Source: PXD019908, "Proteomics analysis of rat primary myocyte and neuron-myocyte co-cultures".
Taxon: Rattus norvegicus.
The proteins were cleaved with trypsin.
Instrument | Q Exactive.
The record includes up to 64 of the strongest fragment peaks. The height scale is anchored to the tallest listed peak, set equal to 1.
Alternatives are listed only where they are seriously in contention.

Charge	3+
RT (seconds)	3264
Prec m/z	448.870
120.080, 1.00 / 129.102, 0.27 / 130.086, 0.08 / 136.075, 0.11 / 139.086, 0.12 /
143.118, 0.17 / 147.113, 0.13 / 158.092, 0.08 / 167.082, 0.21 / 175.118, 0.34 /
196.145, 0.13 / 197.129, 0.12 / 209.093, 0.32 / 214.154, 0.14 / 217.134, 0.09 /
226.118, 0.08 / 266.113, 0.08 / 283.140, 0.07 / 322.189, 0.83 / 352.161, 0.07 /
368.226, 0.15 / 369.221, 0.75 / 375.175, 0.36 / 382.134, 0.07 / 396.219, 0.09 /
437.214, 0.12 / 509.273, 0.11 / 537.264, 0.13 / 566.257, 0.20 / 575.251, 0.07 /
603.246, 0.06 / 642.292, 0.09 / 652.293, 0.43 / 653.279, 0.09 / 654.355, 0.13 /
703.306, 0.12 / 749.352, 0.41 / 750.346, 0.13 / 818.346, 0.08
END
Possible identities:
1. KN[Ammonia-loss]GLMDHEDFR (more likely than not)
Matched peaks:
175.118	y1 +R
322.189	y2 +F
437.214	y3 +D
566.257	y4 +E
703.306	y5 +H
352.161	y5++
818.346	y6 +D
226.118	b2 +KN[Ammonia-loss]
283.140	b3 +G
396.219	b4 +L
642.292	b6 +MD
158.092	y1-NH3
209.093	b2-NH3
266.113	b3-NH3
368.226	a4
382.134	int(DHE)
120.080	imm(F)